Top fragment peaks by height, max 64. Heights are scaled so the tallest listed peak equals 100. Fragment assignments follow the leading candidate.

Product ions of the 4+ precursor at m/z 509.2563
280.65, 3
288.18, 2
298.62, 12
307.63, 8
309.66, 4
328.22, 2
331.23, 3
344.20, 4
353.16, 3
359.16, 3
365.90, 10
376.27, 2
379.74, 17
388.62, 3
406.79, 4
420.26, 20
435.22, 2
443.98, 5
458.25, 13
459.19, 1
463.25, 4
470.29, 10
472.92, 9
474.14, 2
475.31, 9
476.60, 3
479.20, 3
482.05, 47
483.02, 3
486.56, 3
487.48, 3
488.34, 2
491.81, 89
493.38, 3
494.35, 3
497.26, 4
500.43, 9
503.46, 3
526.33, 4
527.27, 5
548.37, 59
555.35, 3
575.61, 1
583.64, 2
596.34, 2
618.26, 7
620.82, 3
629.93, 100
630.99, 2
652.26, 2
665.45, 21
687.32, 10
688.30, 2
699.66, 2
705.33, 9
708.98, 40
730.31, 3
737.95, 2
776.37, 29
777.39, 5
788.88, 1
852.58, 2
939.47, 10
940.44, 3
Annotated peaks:
280.65,y(4)++
463.25,y(7)++ +LHD
491.81,y(8)++ +G
548.37,y(9)++ +L
365.90,y(9)+++
629.93,y(10)++ +Y
420.26,y(10)+++
665.45,y(11)++ +A
708.98,y(12)++ +S
472.92,y(12)+++
359.16,b(1) +[+229.1629]-E
458.25,b(2) +V
618.26,b(3) +C[+57.0215]
705.33,b(4) +S
776.37,b(5) +A
939.47,b(6) +Y
470.29,b(6)++
555.35,b(8)++ +LG
737.95,b(11)++ +LHD
852.58,b(13)++ +ND
687.32,b(4)-H2O
459.19,b(2) isotope
688.30,b(4)-H2O isotope
777.39,b(5) isotope
940.44,b(6) isotope
Peptide call: [+229.1629]-EVC[+57.0215]SAYLGLHDNDRR (confidence 99%)
Chemical formula: C82[13C]4H137N26[15N]O28S
Calculated mass: 2032.9952 Da
Explained intensity: 71%
Bond coverage: 10 of 14
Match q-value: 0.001
Neutral mass: 2032.996 Da
Peptide ends: one end was not made by the enzyme
Residues the ladder does not order: L9-D11, N12-D13

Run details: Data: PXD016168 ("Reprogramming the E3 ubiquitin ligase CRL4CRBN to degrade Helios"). In terms of species, the sample is from Homo sapiens. Conditions of this sample: run type: fraction series; strain: Jurkat; material: cells; health: T-cell acute lymphoblastic leukemia cell line; time: 4 hours; tmt channels: vehicle (DMSO) x3, ALV1 1 µM, ALV2 1 µM; fraction: 2. Protease for the digest: trypsin. Acquisition details: instrument Orbitrap Fusion Lumos, fragmentation CID. Fragments were measured at unit resolution, so match them within 0.5 m/z.